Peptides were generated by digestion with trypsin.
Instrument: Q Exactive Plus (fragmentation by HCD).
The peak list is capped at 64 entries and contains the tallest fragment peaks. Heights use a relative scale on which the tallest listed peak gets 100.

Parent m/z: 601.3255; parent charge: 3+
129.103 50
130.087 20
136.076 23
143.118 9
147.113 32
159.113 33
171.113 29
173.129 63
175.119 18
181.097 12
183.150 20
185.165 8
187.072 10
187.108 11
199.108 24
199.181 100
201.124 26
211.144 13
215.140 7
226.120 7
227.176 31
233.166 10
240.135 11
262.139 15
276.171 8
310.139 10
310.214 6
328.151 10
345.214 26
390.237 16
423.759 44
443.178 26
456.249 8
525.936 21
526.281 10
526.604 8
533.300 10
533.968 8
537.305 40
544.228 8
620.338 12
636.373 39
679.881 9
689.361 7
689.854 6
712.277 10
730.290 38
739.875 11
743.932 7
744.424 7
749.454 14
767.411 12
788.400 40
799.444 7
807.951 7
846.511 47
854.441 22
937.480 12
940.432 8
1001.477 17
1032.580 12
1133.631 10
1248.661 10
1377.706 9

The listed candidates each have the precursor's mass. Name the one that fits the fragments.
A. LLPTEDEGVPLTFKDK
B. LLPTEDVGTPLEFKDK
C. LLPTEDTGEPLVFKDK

C

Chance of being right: 0.99
Fragment ions: y1-H2O = 129.103; y1-NH3 = 130.087; y1 = 147.113; int. PT-CO = 171.113; int. PT-H2O = 181.097; int. LP-CO = 183.150; int. GE = 187.072; y3-NH3(2+) = 187.108; int. PT = 199.108; a2 = 199.181; int. LP = 211.144; b2 = 227.176; y2 = 262.139; int. FK = 276.171; int. PTE-H2O = 310.139; int. PLV = 310.214; int. PTE = 328.151; y3 = 390.237; y7(2+) = 423.759; int. PTED = 443.178; y14(3+) = 525.936; y4 = 537.305; int. PTEDT = 544.228; y5 = 636.373; y13(2+) = 739.875; y6 = 749.454; y14(2+) = 788.400; y7 = 846.511; y9 = 1032.580; y10 = 1133.631; y11 = 1248.661; y12 = 1377.706